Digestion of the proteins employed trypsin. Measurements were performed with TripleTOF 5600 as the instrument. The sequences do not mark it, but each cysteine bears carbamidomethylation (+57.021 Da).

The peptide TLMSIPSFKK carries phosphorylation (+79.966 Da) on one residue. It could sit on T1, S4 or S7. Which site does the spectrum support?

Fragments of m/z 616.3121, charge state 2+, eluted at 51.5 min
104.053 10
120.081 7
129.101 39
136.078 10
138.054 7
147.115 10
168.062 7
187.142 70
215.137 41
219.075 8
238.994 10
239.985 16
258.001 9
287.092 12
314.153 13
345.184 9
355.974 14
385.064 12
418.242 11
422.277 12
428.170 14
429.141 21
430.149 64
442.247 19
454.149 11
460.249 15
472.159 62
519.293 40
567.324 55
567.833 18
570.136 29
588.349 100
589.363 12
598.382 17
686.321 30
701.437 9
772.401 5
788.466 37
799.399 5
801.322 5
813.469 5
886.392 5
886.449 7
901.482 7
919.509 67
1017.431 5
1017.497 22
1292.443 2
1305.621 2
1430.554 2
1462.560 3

Ion(s) y5 at 686.321 and y6 at 799.399: match for S7, no match for S4. Supporting ion data: b2 at 215.137, y5 at 686.321 and y8 at 1017.497. Fit: S7, not T1. The site is S7, and the peptide is written TLMSIPS(+79.97)FKK.

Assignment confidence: very strong, 99%
Explained peaks: 104.053 [immonium M], 120.081 [immonium F], 129.101 [y1-H2O], 147.115 [y1], 187.142 [a2], 215.137 [b2], 422.277 [y3], 460.249 [y8-H3PO4²⁺], 567.324 [parent-H3PO4²⁺], 588.349 [y5-H3PO4], 686.321 [y5], 701.437 [y6-H3PO4], 788.466 [y7-H3PO4], 799.399 [y6], 886.449 [y7], 919.509 [y8-H3PO4], 1017.497 [y8]